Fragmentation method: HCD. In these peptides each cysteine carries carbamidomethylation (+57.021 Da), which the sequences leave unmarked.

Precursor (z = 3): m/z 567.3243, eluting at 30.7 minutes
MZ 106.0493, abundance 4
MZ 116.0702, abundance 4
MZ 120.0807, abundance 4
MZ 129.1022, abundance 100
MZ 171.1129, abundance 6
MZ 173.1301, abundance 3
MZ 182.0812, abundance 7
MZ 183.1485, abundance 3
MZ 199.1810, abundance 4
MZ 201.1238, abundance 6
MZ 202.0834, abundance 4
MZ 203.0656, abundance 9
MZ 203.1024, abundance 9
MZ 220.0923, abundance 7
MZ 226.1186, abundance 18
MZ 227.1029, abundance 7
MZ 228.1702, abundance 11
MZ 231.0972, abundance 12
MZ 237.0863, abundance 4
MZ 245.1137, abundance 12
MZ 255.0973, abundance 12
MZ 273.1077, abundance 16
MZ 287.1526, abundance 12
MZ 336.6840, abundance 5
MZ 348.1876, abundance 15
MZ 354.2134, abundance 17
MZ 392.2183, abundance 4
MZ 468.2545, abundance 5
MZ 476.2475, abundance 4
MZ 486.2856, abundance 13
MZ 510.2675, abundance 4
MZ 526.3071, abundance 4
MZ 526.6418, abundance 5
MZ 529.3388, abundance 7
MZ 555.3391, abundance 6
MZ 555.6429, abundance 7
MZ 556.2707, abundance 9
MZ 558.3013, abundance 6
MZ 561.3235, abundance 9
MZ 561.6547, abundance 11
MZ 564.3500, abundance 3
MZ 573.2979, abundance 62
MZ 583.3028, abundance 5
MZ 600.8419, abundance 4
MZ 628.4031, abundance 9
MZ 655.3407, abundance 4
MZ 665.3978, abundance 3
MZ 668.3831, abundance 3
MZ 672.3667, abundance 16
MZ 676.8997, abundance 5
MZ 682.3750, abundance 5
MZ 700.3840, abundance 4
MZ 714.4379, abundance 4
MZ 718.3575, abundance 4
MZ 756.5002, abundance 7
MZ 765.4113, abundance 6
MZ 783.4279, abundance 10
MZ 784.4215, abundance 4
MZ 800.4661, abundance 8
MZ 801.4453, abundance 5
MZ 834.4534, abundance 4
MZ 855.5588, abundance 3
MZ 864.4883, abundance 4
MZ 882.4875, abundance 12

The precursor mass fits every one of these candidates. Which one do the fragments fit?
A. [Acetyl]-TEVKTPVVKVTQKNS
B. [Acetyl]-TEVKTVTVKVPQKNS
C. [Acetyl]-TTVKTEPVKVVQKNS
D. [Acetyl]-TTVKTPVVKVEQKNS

B

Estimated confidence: 99%
Peak assignments: 106.05 = y1, 116.07 = a1, 173.13 = int TV-CO, 201.12 = int TV, 202.08 = y2-H2O, 203.07 = y2-NH3, 220.09 = y2, 226.12 = int PQ, 228.17 = int VK, 245.11 = a2, 255.10 = b2-H2O, 273.11 = b2, 287.15 = y5++, 336.68 = y6++, 348.19 = y3, 354.21 = int PQK, 392.22 = b7-H2O++, 468.25 = int PQKN, 476.25 = y4, 555.34 = b10-H2O++, 556.27 = y5-NH3, 561.32 = p-H2O+++, 561.65 = p-NH3+++, 573.30 = y5, 583.30 = b5-H2O, 600.84 = y11++, 655.34 = y6-NH3, 668.38 = b12-NH3++, 672.37 = y6, 676.90 = b12++, 682.38 = b6-H2O, 700.38 = b6, 714.44 = y13++, 783.43 = b7-H2O, 784.42 = b7-NH3, 800.47 = y7, 801.45 = b7, 882.49 = b8-H2O